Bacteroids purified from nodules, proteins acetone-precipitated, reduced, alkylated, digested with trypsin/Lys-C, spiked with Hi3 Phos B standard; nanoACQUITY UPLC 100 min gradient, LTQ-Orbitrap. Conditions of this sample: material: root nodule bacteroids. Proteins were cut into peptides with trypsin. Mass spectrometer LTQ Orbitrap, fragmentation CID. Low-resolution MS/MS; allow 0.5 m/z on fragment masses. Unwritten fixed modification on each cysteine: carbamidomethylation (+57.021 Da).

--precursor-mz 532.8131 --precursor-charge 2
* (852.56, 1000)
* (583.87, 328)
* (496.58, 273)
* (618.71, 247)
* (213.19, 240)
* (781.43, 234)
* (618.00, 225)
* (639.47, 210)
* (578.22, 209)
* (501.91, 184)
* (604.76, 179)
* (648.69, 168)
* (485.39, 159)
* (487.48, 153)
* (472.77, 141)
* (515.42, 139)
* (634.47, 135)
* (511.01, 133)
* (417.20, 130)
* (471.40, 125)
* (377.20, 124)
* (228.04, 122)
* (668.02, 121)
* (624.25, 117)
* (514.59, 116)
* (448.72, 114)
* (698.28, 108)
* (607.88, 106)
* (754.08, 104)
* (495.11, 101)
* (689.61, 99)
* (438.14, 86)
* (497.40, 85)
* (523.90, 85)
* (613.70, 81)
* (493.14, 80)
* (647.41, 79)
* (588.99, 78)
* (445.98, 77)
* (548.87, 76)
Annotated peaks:
| m/z | ion |
|---|---|
| 487.48 | y5 |
| 634.47 | y6 |
| 781.43 | y7 |
| 852.56 | y8 |
| 213.19 | b2 |
| 578.22 | b5 |
| 647.41 | b6-H2O |
| 523.90 | prec-H2O²⁺ |
Best hit: LVAFFSGPVK
P(correct): 90%
PTMs: none
Chemical formula: C53H81N11O12
Precursor mass error: +4.7 ppm
Share of listed intensity explained: 32%
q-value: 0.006
Neutral mass: 1063.612 Da
Stretches of unproven order: L1-V2, S6-K10